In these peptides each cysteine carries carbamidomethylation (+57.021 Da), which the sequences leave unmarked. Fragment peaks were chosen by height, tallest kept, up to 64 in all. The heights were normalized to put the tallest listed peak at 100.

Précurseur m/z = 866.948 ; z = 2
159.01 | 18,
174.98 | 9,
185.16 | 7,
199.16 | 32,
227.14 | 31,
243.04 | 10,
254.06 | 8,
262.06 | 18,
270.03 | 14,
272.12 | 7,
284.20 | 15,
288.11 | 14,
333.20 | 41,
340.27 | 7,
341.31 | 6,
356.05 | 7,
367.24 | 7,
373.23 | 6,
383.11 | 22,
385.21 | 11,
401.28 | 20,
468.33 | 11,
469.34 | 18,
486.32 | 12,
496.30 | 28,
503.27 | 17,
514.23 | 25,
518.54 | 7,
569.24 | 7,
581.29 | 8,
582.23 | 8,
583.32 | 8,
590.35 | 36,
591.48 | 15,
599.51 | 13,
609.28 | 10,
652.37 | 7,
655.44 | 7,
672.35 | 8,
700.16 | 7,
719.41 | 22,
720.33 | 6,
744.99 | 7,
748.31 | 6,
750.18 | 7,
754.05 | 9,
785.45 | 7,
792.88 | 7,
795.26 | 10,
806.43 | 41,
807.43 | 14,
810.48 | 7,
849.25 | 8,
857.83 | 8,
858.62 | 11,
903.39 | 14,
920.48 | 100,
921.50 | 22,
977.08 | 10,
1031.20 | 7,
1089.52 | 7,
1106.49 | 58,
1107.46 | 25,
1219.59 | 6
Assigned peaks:
| m/z | ion |
|---|---|
| 159.01 | immonium W |
| 174.98 | y1+ |
| 199.16 | a2+ |
| 227.14 | b2+ |
| 262.06 | y2+ |
| 284.20 | b3+ |
| 333.20 | y3+ |
| 367.24 | b4-H2O+ |
| 385.21 | b4+ |
| 486.32 | a5+ or y5-NH3+ |
| 496.30 | b5-H2O+ |
| 503.27 | y5+ |
| 514.23 | b5+ |
| 590.35 | y6+ |
| 591.48 | y6+ isotope |
| 609.28 | b6-H2O+ |
| 719.41 | y7+ |
| 720.33 | y7+ isotope |
| 744.99 | y14-H2O++ |
| 754.05 | y14++ |
| 785.45 | a7+ |
| 806.43 | y8+ |
| 807.43 | y8+ isotope |
| 810.48 | y15++ |
| 903.39 | y9-NH3+ |
| 920.48 | y9+ |
| 921.50 | y9+ isotope |
| 1089.52 | y10-NH3+ |
| 1106.49 | y10+ |
| 1107.46 | y10+ isotope |
| 1219.59 | y11+ |
Proposed peptide: LLGTELWNSESGIASR (99%)
PTMs: none; Matched intensity: 69%; Bond coverage: 14 of 15; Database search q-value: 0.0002

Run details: Species listed for the study: Rhizobium sp. Leaf68 and Sphingomonas sp. Leaf257. Proteins were proteolysed with trypsin. Fragment spectra were generated by HCD and measured on Orbitrap Fusion. Expect fragment mass errors of up to 0.5 m/z.